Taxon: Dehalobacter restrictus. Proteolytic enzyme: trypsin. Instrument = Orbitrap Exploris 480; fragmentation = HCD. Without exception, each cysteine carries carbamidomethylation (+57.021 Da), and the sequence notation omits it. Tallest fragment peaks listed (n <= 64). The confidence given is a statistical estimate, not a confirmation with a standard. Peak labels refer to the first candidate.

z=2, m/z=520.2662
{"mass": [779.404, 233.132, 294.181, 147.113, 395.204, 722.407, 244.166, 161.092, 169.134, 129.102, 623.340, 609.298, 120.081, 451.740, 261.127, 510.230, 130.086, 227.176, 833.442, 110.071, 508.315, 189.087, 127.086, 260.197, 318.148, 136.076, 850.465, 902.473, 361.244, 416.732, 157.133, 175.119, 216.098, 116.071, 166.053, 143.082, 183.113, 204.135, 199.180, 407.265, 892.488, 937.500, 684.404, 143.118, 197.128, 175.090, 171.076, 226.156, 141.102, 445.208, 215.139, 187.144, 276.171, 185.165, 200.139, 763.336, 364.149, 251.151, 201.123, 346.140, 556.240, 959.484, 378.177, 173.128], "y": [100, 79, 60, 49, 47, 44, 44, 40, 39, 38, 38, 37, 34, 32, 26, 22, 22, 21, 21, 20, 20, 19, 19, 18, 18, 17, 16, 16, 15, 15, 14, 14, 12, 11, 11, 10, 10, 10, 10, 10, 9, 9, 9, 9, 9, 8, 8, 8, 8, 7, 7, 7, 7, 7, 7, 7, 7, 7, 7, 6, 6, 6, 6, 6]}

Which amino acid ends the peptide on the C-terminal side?
Arginine, symbol R.

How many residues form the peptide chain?
9 residues in total.

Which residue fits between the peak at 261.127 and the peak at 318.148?
Here the gap is 57.021, a match for glycine (G) with its residue mass of 57.021.

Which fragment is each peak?
175.119 y1+ +R, 395.204 y3+ +YG, 510.230 y4+ +D, 609.298 y5+ +V, 779.404 y7+ +GI, 892.488 y8+ +I, 261.127 b2+ +M(ox)I, 318.148 b3+ +G, 378.177 y3-NH3+, 197.128 b2-CH4SO+, 233.132 a2+, 136.076 imm(Y)

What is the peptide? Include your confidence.
M(ox)IGIVDYGR (confident)
Likely interfering peptide: TSQVDFTLK, 2+, precursor 519.78. Ions: 147.113 y1+, 189.087 b2+, 260.197 y2+, 361.244 y3+, 508.315 y4+, 623.340 y5+, 722.407 y6+, 850.465 y7+, 937.500 y8+